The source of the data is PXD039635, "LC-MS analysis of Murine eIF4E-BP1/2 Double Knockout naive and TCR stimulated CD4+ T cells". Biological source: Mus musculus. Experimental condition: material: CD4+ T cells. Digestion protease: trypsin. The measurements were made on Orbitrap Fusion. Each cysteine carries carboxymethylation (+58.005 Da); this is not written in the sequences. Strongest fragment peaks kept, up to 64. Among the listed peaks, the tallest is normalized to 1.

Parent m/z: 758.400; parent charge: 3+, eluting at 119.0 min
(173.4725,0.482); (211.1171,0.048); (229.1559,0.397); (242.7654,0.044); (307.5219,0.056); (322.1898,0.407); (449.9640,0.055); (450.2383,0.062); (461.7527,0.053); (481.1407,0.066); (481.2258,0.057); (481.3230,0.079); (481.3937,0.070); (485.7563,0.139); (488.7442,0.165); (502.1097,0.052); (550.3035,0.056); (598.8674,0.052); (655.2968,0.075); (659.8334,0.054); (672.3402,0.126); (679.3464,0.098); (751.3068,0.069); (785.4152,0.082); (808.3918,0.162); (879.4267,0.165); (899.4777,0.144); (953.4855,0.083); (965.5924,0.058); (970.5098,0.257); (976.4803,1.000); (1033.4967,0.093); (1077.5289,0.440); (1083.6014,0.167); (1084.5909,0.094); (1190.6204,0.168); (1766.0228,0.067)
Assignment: VGCLQLINALITPAEELDFR
Confidence: 99%
Alternative assignments: none found
PTMs: only the fixed ones; Bond coverage: 11 of 19
Peak assignments:
mz,ion
976.48,y8+
1077.53,y9+
322.19,y2+
970.51,b9+
1190.62,y10+
1083.60,b10+
879.43,y7+
488.74,y8++
808.39,y6+
899.48,b8+
672.34,b6+
679.35,y5+
953.49,b9-NH3+
655.30,internal-PAEELD
550.30,y4+